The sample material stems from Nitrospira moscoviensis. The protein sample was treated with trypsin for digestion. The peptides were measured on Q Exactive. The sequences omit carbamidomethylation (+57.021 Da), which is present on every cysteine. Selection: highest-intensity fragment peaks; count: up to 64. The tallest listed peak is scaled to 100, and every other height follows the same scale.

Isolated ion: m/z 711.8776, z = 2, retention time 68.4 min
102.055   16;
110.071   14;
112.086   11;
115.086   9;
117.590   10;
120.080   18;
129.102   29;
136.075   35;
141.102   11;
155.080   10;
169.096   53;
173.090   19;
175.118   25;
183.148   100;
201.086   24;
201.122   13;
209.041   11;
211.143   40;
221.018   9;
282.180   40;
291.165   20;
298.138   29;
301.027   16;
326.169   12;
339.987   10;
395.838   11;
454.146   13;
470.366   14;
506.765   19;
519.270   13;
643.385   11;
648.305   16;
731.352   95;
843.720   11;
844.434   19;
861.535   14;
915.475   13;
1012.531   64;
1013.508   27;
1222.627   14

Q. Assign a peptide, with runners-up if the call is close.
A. AEPLPALPDLDSGK, probability 0.90

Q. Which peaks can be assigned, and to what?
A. 291.165 (y3); 519.270 (y5); 731.352 (y7); 844.434 (y8); 915.475 (y9); 1012.531 (y10); 506.765 (y10^2+); 201.086 (b2); 298.138 (b3); 129.102 (y1-H2O); 173.090 (a2); 282.180 (LPA internal); 326.169 (LPD internal); 102.055 (immonium E)